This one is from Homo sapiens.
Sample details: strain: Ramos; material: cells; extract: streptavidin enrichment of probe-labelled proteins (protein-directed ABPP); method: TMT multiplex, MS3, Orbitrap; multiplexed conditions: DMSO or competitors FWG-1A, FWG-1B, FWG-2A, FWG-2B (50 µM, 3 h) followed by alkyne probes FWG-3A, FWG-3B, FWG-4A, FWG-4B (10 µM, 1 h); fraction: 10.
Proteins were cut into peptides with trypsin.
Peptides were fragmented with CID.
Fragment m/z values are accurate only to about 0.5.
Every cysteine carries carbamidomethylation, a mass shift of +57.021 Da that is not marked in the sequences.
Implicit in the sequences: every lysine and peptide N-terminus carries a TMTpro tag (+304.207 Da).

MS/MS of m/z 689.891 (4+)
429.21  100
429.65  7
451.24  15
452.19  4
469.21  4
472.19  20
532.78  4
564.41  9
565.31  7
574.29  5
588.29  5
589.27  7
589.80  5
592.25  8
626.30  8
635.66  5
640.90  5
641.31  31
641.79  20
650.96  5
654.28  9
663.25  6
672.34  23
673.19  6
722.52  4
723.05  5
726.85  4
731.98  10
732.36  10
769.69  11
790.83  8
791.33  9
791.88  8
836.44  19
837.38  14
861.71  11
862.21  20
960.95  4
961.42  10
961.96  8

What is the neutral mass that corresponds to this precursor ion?
M = (m/z − 1.00728) × 4 = 2755.535 Da.

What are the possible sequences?
SISPFPELEQFLQDTIKR (firm)

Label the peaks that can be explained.
y13(3+) = 641.31, b5 = 836.44, y13(2+) = 961.42, a3 = 564.41, y10(2+) = 791.33, b3 = 592.25, b3-18 = 574.29, y9(2+) = 726.85